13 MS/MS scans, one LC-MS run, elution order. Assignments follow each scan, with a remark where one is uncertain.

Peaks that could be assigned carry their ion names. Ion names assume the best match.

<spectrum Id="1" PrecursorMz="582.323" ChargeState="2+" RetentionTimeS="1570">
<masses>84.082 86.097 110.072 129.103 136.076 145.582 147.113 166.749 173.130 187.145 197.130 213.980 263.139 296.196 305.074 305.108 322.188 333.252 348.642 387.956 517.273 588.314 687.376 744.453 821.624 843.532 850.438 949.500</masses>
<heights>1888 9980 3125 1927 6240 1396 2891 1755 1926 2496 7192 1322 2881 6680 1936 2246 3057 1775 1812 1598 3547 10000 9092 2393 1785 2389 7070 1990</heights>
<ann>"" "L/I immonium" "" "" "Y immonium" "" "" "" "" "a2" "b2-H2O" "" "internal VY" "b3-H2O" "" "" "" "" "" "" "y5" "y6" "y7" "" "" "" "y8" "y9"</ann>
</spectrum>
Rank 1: ITVYVAPSASR (prob. 0.95)
Source protein: Cupin type-1 domain-containing protein (SMACR_05091, A0A8S8ZVN0)

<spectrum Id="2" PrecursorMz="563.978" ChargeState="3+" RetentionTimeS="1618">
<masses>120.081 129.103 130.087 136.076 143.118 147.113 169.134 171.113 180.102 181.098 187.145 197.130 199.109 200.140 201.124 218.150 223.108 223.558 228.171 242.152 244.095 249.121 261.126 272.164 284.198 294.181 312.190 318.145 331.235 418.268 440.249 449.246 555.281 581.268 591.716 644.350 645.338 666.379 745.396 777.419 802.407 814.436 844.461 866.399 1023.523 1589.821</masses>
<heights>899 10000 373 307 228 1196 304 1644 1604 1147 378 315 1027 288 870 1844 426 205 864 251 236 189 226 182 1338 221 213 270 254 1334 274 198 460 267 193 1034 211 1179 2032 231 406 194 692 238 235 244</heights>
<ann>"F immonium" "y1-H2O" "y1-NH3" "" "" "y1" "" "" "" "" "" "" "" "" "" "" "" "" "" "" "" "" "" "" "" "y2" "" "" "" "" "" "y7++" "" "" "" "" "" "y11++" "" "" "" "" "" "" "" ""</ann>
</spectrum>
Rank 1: EEVAILHKEFQAFK as its M+1 isotope (prob. 0.25); KTEQFQVSVSVAPAAK (prob. 0.25)
Another sequence also explains some of the peaks.
Likely co-fragmented peptide: VALVTGGGAGIGR, 2+, precursor 564.33. Ions: b2 171.113, b3 284.198, y8 644.350, y9 745.396, y10 844.461

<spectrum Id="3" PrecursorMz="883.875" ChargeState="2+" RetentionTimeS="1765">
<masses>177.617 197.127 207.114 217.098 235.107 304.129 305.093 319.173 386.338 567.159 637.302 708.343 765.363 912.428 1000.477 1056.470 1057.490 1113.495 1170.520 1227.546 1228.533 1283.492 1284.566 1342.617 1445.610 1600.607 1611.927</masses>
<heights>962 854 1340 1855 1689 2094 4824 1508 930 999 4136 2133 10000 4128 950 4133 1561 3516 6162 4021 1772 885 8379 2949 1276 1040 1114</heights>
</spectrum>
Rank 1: no peptide assigned

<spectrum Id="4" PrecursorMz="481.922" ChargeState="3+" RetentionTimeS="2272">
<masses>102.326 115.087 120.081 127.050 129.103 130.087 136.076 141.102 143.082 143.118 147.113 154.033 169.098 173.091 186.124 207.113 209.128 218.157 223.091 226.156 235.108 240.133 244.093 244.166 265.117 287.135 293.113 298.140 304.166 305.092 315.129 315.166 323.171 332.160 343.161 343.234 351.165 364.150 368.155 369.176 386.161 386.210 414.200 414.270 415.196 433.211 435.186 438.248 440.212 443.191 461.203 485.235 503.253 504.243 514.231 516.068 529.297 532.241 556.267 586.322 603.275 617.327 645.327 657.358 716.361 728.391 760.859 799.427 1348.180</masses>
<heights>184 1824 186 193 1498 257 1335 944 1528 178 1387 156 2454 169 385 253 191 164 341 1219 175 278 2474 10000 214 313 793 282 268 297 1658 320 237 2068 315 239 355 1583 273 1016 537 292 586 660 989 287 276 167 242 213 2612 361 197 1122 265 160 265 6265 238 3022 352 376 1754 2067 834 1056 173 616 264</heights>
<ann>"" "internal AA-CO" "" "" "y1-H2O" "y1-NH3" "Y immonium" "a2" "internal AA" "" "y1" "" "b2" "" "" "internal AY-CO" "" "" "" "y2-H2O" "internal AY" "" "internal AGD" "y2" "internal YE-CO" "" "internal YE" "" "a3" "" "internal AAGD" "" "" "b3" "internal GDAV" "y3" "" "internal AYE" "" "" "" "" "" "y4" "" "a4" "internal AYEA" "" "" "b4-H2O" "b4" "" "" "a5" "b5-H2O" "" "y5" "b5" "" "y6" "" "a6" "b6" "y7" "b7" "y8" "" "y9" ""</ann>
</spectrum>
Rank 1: PAYEAIAAAGDAVPK (prob. 0.90)

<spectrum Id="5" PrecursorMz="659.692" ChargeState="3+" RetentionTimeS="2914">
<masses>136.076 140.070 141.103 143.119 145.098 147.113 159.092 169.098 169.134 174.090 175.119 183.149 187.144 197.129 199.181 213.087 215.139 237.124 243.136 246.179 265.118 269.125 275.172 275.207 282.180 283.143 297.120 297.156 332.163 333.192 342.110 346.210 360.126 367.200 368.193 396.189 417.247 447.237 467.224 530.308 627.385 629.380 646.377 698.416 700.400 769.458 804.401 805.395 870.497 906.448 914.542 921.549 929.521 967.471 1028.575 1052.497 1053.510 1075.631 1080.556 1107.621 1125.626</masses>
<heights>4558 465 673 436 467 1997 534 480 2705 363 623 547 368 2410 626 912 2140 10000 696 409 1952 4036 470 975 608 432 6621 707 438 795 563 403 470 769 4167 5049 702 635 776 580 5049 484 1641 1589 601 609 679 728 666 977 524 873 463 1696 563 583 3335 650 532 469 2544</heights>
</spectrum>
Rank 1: none found

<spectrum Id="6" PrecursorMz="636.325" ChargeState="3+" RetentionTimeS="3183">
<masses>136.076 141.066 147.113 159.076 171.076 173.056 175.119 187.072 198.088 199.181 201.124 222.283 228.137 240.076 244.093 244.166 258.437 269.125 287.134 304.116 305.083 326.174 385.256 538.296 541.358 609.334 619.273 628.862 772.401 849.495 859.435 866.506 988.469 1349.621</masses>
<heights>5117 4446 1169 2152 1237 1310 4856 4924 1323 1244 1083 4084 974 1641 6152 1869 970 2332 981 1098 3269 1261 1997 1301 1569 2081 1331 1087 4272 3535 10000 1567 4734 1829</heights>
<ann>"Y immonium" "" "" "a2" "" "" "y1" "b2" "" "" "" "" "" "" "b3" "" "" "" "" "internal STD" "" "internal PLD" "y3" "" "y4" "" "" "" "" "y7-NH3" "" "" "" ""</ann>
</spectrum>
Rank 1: ADGASTDYFLPLDRPLR (prob. 0.80)

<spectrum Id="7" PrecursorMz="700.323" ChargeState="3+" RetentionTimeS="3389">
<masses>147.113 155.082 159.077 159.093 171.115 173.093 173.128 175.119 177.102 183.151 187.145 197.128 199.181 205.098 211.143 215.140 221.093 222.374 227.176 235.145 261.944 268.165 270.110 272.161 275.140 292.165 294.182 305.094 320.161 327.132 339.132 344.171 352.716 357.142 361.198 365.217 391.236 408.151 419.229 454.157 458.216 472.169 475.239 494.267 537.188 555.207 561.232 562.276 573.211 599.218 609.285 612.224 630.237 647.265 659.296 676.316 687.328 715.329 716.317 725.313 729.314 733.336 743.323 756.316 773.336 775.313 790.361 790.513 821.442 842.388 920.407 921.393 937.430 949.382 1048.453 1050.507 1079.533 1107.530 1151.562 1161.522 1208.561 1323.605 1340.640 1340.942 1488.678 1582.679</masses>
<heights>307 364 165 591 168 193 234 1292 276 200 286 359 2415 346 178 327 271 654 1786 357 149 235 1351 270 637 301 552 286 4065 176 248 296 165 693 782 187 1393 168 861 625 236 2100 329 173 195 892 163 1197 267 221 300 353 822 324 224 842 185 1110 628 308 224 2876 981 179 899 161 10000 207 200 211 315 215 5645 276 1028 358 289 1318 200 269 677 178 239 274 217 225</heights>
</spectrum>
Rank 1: no peptide assigned

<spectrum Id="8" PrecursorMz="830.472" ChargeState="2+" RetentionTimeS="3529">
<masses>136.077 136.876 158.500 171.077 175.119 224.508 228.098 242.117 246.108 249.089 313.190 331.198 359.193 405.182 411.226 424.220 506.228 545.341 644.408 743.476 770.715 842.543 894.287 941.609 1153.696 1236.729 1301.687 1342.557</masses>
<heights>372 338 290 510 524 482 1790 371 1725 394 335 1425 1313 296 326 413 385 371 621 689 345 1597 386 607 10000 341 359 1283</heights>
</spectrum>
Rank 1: unassigned

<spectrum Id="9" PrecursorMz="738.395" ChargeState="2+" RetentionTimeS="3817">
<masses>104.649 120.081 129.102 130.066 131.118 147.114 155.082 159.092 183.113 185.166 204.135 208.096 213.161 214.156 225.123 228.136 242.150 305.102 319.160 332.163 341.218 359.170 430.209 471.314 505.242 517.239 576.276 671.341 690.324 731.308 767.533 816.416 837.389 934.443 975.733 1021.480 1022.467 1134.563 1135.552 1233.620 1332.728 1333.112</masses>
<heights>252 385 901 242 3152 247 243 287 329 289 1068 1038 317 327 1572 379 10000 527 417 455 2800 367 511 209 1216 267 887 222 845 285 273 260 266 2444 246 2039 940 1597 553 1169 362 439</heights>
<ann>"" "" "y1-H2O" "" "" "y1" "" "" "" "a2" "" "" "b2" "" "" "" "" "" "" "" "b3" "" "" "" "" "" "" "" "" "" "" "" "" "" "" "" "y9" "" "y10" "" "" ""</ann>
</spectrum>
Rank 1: LVQLAMKEGETEK (prob. 0.50)

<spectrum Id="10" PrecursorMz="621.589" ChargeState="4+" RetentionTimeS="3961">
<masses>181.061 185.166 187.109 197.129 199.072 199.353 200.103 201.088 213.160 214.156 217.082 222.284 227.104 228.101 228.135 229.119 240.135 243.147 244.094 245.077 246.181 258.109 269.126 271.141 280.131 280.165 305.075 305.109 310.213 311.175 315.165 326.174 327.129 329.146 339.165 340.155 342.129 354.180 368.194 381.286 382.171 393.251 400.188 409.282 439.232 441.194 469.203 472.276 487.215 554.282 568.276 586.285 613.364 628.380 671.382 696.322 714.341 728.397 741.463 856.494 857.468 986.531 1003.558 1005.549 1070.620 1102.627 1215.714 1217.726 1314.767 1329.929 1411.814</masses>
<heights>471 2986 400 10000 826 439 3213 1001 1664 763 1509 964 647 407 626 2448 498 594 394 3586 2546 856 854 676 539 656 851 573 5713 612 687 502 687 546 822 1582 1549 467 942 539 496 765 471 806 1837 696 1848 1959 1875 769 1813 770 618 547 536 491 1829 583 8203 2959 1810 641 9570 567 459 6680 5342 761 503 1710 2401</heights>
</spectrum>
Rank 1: no reliable match

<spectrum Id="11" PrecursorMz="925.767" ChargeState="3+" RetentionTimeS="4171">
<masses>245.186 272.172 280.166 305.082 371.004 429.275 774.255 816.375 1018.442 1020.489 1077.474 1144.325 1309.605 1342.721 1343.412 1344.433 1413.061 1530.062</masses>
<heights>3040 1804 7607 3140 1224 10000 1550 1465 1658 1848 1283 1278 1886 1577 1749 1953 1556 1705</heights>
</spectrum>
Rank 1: unassigned

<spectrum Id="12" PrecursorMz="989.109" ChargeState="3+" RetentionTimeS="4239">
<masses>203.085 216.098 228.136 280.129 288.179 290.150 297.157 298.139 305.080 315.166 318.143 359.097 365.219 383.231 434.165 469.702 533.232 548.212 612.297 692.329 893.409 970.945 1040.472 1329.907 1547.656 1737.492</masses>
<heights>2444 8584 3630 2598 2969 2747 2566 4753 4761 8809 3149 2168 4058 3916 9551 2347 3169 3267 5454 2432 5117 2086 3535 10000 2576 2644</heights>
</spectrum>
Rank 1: no peptide assigned

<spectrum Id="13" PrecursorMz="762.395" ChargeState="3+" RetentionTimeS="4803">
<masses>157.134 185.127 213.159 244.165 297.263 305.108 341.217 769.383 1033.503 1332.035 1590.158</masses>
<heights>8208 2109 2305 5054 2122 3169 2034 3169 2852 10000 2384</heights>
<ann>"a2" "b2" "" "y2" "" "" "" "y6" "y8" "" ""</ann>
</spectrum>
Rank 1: AILEGDIDQALLYTSQFYPK (prob. 0.60)

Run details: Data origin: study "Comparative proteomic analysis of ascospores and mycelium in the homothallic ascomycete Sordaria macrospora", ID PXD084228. In terms of species, the sample is from Sordaria macrospora. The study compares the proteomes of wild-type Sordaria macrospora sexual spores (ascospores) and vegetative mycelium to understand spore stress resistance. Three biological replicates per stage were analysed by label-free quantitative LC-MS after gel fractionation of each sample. Sample conditions: genotype: wild type; medium: SWG medium. Enzyme used for proteolysis: trypsin. The instrument was Q Exactive HF, and the fragmentation method was HCD.